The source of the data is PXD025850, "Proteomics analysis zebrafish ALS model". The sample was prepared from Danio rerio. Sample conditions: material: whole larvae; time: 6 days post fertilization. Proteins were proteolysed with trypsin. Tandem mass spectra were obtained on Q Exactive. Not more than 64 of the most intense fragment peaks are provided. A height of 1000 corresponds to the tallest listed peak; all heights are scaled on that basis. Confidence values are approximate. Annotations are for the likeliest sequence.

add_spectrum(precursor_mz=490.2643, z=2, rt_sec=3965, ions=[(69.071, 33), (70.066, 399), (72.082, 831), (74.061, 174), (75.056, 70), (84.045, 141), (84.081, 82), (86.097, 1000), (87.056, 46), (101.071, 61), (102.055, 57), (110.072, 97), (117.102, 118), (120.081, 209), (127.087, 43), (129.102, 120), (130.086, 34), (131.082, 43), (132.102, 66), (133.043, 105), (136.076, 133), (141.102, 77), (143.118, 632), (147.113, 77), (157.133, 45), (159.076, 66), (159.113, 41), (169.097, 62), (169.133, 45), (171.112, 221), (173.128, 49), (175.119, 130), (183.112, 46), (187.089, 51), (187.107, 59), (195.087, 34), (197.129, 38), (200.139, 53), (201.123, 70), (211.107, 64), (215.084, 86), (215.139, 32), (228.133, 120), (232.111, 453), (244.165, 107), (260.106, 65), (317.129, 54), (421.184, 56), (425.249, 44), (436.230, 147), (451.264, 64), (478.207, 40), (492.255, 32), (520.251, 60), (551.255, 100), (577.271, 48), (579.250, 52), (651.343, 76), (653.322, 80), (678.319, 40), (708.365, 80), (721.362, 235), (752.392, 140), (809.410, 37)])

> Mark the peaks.
175.119 → y1
451.264 → y3
653.322 → y5
752.392 → y6
228.133 → b2
211.107 → b2-NH3
200.139 → a2
72.082 → imm V
84.045 → imm Q-NH3
86.097 → imm L/I
101.071 → imm Q
136.076 → imm Y

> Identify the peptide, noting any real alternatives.
VQVSDYIR
P(correct): 90%

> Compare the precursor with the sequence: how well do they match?
Referenced to the computed m/z of 490.2640, the error is +0.6 ppm.